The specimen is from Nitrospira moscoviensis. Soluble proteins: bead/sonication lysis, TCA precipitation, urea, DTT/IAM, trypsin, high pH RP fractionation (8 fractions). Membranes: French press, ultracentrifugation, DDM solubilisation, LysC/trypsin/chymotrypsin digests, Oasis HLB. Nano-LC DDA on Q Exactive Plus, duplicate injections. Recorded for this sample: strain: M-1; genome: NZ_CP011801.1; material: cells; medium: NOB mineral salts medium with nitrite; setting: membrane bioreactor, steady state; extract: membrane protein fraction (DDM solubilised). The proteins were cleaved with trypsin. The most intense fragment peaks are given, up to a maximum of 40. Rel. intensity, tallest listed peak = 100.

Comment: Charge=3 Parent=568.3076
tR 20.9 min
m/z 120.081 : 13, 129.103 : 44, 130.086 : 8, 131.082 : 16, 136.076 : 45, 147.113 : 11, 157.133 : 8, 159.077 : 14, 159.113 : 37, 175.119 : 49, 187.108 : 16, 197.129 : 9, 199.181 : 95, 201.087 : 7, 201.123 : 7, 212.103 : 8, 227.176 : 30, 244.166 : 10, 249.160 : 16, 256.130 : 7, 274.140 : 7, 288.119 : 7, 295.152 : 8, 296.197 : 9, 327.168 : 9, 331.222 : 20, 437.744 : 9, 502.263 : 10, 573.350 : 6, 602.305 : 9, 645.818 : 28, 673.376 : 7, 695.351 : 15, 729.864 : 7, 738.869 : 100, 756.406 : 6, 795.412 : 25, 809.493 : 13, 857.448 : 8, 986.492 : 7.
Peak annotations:
mz,ion
738.869,y13++
199.181,a2+
175.119,y1+
159.113,int. SV-CO
227.176,b2+
645.818,y11++
795.412,y14++
331.222,y2+
187.108,int. SV
131.082,int. SA-CO
695.351,y12++
159.077,int. SA
502.263,y8++
296.197,b3-H2O+
602.305,y10++
437.744,y7++
857.448,y7-NH3+
986.492,y8-NH3+
201.087,int. AE
274.140,int. SVS
201.123,int. LS
729.864,y13-H2O++
288.119,int. SAE
256.130,int. SVS-H2O
573.350,y4+
756.406,y6-NH3+
Candidate: ILSVSAEETAEIERR - 99%
Mods: none
Monoisotopic mass: 1701.8897 Da
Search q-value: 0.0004
Protein's organism: Nitrospira moscoviensis
Measured neutral mass: 1701.901 Da